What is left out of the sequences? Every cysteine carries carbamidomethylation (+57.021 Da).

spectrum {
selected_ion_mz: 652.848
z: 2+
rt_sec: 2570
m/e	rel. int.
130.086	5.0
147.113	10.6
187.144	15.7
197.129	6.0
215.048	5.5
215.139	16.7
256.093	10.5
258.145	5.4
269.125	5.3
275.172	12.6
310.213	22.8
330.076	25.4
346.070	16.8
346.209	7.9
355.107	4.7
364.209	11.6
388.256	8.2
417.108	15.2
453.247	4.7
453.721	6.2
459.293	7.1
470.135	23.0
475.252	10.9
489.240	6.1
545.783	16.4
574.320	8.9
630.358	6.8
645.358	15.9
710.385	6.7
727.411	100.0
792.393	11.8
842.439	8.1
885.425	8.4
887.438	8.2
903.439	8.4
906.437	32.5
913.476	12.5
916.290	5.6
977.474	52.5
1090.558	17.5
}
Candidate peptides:
1. LTIANM(+15.99)AVEAGAK | 0.99
Modifications: oxidation on M6
Molecular formula: C55H97N15O19S
Calculated mass: 1303.6806 Da
Cleavages seen: 10 of 12
Protein match: 3-isopropylmalate dehydratase large subunit (leuC, A0A916KLX3)
Protein positions: 208-220
Organism: Dehalococcoides mccartyi
Precursor neutral mass: 1303.681 Da
Order not fixed by the main ion series: L1-T2, G11-A12
Matched peaks: 130.086 y1-NH3, 147.113 y1, 187.144 a2, 197.129 b2-H2O, 215.139 b2, 258.145 y3-NH3, 275.172 y3, 310.213 b3-H2O, 346.209 y4, 453.721 y9++, 475.252 y5, 489.240 y10++, 545.783 y11++, 574.320 y6, 645.358 y7, 792.393 y8, 842.439 y9-CH4SO, 906.437 y9, 913.476 y10-CH4SO, 977.474 y10, 1090.558 y11

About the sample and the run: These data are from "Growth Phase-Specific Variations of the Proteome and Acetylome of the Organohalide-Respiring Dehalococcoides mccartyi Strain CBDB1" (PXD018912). The sample analysed here came from Dehalococcoides mccartyi CBDB1. For digestion, trypsin was used.